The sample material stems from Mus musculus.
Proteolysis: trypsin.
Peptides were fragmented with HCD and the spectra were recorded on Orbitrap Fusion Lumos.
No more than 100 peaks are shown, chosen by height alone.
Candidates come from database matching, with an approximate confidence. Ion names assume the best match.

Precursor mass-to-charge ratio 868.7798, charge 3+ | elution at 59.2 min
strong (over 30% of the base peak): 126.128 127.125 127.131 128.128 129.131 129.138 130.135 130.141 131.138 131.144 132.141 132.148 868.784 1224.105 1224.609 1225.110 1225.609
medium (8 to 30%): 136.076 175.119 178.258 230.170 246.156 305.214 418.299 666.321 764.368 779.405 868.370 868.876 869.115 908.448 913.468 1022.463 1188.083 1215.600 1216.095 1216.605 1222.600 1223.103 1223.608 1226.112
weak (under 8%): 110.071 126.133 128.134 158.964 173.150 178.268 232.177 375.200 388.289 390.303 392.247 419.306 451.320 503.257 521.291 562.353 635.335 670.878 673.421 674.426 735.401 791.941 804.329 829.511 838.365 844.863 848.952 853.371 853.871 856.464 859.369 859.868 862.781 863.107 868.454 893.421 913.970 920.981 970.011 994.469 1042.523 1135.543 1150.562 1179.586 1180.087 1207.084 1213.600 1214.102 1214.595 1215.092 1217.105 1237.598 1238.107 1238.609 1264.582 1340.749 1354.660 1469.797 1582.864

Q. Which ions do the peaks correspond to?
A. 175.119 (y1 +R), 246.156 (y2 +A), 375.200 (y3 +E), 503.257 (y4 +Q), 666.321 (y5 +Y), 779.405 (y6 +L), 908.448 (y7 +E), 1340.749 (y8 +K(tmtpro)), 670.878 (y8++), 1469.797 (y9 +E), 735.401 (y9++), 1582.864 (y10 +L), 791.941 (y10++), 856.464 (y11++ +E), 920.981 (y12++ +E), 1042.523 (y14++ +NE), 392.247 (b1 +(tmtpro)-S), 521.291 (b2 +E), 635.335 (b3 +N), 764.368 (b4 +E), 893.421 (b5 +E), 1022.463 (b6 +E), 1135.543 (b7 +L), 1264.582 (b8 +E), 848.952 (b9++ +K(tmtpro)), 913.468 (b10++ +E), 970.011 (b11++ +L), 1215.600 (b15++), 1207.084 (b15-NH3++), 994.469 (a6), 862.781 (parent-H2O+++), 868.784 (parent+++), 562.353 (int. EK(tmtpro)), 136.076 (imm Y), 305.214 (whole tag), 126.128 (reporter ion), 126.133 (reporter ion), 127.125 (reporter ion), 127.131 (reporter ion), 128.128 (reporter ion), 128.134 (reporter ion), 129.131 (reporter ion), 129.138 (reporter ion), 130.135 (reporter ion), 130.141 (reporter ion), 131.138 (reporter ion), 131.144 (reporter ion), 132.141 (reporter ion), 132.148 (reporter ion), 869.115 (parent+++ isotope), 913.970 (b10++ isotope), 1216.095 (b15++ isotope), 1216.605 (b15++ 2nd isotope), 1217.105 (b15++ 3rd isotope)

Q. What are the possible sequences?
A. (tmtpro)-SENEEELEK(tmtpro)ELYQEAR (99%)

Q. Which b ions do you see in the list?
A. b1, b2, b3, b4, b5, b6, b7, b8, b9, b10, b11 and b15.

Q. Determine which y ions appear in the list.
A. y1, y2, y3, y4, y5, y6, y7, y8, y9, y10, y11, y12 and y14.

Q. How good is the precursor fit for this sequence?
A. The deviation from the calculated m/z of 868.7810 is -1.4 ppm.

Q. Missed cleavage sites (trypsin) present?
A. n = 1; after K9.